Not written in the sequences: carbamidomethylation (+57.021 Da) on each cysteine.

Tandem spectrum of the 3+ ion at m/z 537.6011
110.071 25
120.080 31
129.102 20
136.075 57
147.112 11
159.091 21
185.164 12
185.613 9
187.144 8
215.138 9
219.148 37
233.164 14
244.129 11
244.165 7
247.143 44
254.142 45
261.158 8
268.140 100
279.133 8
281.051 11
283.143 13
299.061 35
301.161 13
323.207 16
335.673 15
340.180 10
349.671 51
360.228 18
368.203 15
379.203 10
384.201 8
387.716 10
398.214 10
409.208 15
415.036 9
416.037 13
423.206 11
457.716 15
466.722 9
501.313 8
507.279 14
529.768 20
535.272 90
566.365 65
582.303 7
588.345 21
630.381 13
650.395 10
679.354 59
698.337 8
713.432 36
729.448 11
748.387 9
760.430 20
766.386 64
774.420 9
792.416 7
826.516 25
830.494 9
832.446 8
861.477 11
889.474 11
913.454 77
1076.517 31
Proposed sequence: RGSPHYFSPFRPY
Certainty: secure, 99%
Other possibilities: nothing close
Mods: none; Monoisotopic mass: 1609.7790 Da; Bond coverage: 8 of 12; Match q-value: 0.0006; Species: Homo sapiens; Precursor neutral mass: 1609.781 Da
Fragment matches: imm(H) at 110.071, imm(F) at 120.080, imm(Y) at 136.075, b_5^2 at 268.140, y_2 at 279.133, y_4-17^2 at 283.143, b_3 at 301.161, y_5^2 at 340.180, b_6^2 at 349.671, b_4 at 398.214, b_7^2 at 423.206, b_8-18^2 at 457.716, b_8^2 at 466.722, a_5 at 507.279, b_5 at 535.272, y_4 at 582.303, y_5 at 679.354, b_6 at 698.337, y_6 at 766.386, y_7 at 913.454, y_8 at 1076.517

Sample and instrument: Sample: Homo sapiens. Conditions of this sample: strain: IM-9; material: cells; genotype: overexpression of HA-PTTG1; treatment: anti-HA immunoprecipitation (bait HA-PTTG1); extract: anti-HA agarose immunoprecipitate, SDS-PAGE gel bands. Protein digestion was performed with trypsin. Mass spectrometer: LTQ Orbitrap. Fragmentation method: HCD.